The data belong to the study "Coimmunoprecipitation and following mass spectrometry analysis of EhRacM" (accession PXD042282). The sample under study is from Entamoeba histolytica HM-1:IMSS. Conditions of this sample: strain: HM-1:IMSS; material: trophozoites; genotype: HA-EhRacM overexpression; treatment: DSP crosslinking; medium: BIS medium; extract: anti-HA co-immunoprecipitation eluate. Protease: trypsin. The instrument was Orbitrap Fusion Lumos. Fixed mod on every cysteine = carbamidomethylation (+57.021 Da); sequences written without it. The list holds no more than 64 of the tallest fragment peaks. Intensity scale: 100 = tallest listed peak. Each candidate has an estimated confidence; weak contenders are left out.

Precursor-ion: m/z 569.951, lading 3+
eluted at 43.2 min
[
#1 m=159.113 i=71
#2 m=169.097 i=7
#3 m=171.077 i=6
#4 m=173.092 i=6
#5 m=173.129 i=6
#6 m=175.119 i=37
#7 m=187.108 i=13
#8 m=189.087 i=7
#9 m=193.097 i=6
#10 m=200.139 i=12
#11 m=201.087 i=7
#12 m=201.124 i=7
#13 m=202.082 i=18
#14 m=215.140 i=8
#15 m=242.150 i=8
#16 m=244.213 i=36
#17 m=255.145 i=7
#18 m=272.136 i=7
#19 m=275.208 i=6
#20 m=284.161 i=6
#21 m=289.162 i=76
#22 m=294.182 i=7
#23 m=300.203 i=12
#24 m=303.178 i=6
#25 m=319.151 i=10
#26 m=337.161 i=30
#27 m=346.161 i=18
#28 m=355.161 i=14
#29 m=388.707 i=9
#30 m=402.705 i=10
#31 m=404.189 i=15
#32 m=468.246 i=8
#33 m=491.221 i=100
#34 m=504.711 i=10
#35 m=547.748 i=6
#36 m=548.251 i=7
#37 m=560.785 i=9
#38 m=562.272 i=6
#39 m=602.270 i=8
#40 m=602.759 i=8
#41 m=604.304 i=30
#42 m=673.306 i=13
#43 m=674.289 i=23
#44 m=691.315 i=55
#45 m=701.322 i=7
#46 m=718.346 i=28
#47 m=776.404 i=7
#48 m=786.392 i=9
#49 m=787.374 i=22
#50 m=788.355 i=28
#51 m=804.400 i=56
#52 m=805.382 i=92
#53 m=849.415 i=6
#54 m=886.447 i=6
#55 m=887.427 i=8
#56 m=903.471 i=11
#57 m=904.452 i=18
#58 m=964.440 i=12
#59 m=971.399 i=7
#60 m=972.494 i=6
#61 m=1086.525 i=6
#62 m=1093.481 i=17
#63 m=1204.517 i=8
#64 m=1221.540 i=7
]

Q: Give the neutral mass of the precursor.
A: Taking the proton mass 1.00728 off the m/z and then multiplying by 3 gives 1706.831 Da.

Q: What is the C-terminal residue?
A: Arginine, symbol R.

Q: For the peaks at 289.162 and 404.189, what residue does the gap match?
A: For a gap of 115.027, the match is aspartate (D), with residue mass 115.027.

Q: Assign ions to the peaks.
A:
175.119	y(1) +R
289.162	y(2) +N
404.189	y(3) +D
491.221	y(4) +S
604.304	y(5) +I
718.346	y(6) +N
805.382	y(7) +S
904.452	y(8) +V
337.161	b(3) +QAH
562.272	b(5) +PQ
691.315	b(6) +E
346.161	b(6)²⁺
804.400	b(7) +L
402.705	b(7)²⁺
903.471	b(8) +V
272.136	y(2)-NH3
701.322	y(6)-NH3
788.355	y(7)-NH3
887.427	y(8)-NH3
319.151	b(3)-H2O
673.306	b(6)-H2O
674.289	b(6)-NH3
786.392	b(7)-H2O
787.374	b(7)-NH3
886.447	b(8)-NH3
972.494	b(9)-H2O
1086.525	b(10)-H2O
776.404	a(7)
159.113	VS-CO internal
169.097	VS-H2O internal
173.129	IS-CO internal
187.108	VS internal
201.124	IS internal
202.082	SN internal
355.161	PQE internal
468.246	PQEL internal

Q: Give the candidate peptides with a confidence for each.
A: QAHPQELVSNISDNR
Match probability: 0.99
Other candidates: none in contention